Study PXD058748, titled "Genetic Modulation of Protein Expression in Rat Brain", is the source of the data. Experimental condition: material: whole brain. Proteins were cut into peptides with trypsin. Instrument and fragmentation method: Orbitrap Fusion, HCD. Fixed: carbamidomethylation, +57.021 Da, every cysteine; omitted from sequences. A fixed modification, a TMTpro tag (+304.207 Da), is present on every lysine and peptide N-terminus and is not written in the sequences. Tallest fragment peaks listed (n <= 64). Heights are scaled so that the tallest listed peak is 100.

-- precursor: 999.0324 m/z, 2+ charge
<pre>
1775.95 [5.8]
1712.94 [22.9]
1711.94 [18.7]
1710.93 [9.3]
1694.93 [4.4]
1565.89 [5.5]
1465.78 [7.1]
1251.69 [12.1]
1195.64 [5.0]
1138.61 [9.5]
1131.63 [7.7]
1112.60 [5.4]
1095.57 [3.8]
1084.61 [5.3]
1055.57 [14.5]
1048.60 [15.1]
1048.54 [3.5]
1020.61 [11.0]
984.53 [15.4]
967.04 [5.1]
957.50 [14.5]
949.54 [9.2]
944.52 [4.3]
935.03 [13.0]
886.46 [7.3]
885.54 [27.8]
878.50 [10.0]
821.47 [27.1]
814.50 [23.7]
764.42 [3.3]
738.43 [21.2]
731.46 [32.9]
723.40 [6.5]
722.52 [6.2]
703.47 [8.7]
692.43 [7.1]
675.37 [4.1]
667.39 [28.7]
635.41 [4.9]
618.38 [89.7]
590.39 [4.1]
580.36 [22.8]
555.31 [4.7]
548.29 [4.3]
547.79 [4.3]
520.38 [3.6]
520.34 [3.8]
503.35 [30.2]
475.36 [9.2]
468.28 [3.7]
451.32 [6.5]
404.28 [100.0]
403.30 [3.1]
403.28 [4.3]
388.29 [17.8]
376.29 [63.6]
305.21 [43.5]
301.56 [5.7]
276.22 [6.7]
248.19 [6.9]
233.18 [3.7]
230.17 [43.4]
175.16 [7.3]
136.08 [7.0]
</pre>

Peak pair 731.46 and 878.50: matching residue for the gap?
The observed gap, 147.04, agrees with the residue mass of methionine (M) with oxidation, 147.04.

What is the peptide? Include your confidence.
1. VVDLM[+15.9949]AYM[+15.9949]ASKE (secure, 99%)

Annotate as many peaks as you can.
580.36 y2 +KE
667.39 y3 +S
738.43 y4 +A
404.28 b1 +V
503.35 b2 +V
618.38 b3 +D
731.46 b4 +L
878.50 b5 +M[+15.9949]
949.54 b6 +A
1112.60 b7 +Y
821.47 y5-CH4SO
984.53 y6-CH4SO
1055.57 y7-CH4SO
814.50 b5-CH4SO
885.54 b6-CH4SO
1048.60 b7-CH4SO
1195.64 b8-CH4SO
376.29 a1
475.36 a2
590.39 a3
703.47 a4
1084.61 a7
967.04 prec-CH4SO(2+)
520.34 int SK
136.08 immonium Y
305.21 whole tag

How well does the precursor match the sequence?
Computed m/z 999.0326, giving -0.2 ppm error.

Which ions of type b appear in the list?
b1, b2, b3, b4, b5, b6 and b7.

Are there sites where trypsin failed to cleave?
1 missed, following K11.

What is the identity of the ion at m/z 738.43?
The peak at m/z 738.43 is y4: the last 4 residues (ASKE), charge 1+.